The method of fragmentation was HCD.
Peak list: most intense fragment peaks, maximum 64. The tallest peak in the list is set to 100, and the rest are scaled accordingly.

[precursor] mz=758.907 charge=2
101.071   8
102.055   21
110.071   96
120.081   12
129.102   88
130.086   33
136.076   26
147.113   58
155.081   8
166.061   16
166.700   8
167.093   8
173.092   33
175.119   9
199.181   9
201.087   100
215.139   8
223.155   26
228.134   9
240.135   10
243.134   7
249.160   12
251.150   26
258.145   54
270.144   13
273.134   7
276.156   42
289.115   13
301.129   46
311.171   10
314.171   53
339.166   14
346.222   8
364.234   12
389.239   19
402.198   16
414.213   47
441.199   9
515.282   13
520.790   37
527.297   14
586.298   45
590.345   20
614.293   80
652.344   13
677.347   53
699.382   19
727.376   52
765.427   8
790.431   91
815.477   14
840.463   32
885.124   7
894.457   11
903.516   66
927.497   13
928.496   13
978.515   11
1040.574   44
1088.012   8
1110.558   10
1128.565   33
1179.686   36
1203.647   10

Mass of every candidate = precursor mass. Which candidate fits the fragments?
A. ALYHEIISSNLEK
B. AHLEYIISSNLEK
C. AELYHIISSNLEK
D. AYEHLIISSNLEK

Answer C: AELYHIISSNLEK.

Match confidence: 99%
Annotation:
- b2, 201.087
- Imm-H, 110.071
- y7, 790.431
- y1-18, 129.102
- b5, 614.293
- y8, 903.516
- y1, 147.113
- y2-18, 258.145
- b3, 314.171
- y6, 677.347
- b6, 727.376
- internal LYH, 414.213
- internal YH, 301.129
- a5, 586.298
- y9, 1040.574
- y2, 276.156
- y9^2+, 520.790
- a2, 173.092
- b10, 1128.565
- y1-17, 130.086
- b7, 840.463
- internal HI-28, 223.155
- internal HI, 251.150
- Imm-Y, 136.076
- Imm-E, 102.055
- y3, 389.239
- a6, 699.382
- internal ISSN, 402.198
- internal LYHI, 527.297
- internal SSN, 289.115
- b8 isotope, 928.496
- b8, 927.497
- internal HII, 364.234
- b10-18, 1110.558
- y10, 1203.647
- internal NL, 228.134
- internal EL-28, 215.139
- internal EL, 243.134
- internal YH-28, 273.134